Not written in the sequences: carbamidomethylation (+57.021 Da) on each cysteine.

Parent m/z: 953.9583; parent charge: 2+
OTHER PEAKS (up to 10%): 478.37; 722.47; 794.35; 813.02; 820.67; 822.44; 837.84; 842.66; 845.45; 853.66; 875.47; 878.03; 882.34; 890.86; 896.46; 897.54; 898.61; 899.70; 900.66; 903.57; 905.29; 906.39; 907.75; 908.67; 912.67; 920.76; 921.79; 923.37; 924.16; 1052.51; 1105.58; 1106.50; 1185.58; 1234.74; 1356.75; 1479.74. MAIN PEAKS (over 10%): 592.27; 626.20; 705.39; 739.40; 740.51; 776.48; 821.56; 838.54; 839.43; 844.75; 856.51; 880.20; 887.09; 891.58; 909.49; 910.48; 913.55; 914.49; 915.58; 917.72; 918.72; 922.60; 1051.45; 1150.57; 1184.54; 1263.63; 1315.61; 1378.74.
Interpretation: EALNTDLVCDAINTAMR
Confidence in the match: 99%
Theoretical neutral mass: 1905.8924 Da | Error: +5.0 ppm | Backbone bonds with an ion: 10 of 16 | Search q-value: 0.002 | Precursor neutral mass: 1905.902 Da
Fragment assignments:
  478.37 y4
  592.27 y5
  705.39 y6
  739.40 b7-18
  776.48 y7
  838.54 b8-18
  839.43 b8-17
  856.51 b8
  891.58 y8
  1051.45 y9
  1052.51 y9 M+1
  1150.57 y10
  1184.54 b11-18
  1263.63 y11
  1315.61 b12
  1378.74 y12
  1479.74 y13

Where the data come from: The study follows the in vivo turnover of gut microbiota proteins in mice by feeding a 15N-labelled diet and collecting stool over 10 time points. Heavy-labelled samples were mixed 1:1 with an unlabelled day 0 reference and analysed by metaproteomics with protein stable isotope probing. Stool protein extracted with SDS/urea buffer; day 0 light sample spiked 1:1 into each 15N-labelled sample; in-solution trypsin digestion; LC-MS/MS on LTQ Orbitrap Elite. Sample conditions: organism: Mus musculus gut microbiota; material: stool; treatment: 15N-labelled diet; mixture: labelled sample plus unlabelled day 0 reference. Cleaved with trypsin. Fragmentation: CID; instrument: LTQ Orbitrap Elite. Fragment m/z values are accurate only to about 0.5.